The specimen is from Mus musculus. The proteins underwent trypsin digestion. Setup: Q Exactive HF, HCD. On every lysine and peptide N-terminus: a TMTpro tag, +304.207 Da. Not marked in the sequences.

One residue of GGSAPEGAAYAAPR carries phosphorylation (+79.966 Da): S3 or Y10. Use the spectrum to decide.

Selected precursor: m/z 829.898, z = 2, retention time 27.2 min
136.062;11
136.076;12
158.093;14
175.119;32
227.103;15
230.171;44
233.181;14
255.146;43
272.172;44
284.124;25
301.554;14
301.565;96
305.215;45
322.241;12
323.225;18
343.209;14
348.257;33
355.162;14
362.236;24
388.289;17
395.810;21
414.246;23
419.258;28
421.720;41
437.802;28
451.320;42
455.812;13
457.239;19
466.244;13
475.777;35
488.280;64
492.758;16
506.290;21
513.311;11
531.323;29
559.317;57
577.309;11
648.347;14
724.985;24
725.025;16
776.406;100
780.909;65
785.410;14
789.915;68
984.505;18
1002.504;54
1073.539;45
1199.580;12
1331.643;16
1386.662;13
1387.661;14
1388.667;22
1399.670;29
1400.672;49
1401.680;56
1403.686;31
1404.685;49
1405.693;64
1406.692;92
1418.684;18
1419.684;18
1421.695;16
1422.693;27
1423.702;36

Position of the modification: S3. Written out: GGS[Phospho]APEGAAYAAPR. Fits S3, not Y10: y6 at 648.347, y8 at 776.406 and y11 at 1073.539.

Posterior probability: 99%
Fragment matches: 136.08 is imm(Y), 158.09 is y1-NH3, 175.12 is y1, 255.15 is y2-NH3, 272.17 is y2, 284.12 is int(PEG), 305.22 is intact tag, 343.21 is y3, 355.16 is int(APEG), 362.24 is b1, 414.25 is y4, 419.26 is b2, 488.28 is b3-H3PO4, 559.32 is b4-H3PO4, 577.31 is y5, 648.35 is y6, 776.41 is y8, 780.91 is prec-H3PO4++, 785.41 is b6-H3PO4, 984.51 is b9-H3PO4, 1002.50 is y10, 1073.54 is y11, 1199.58 is y13-H3PO4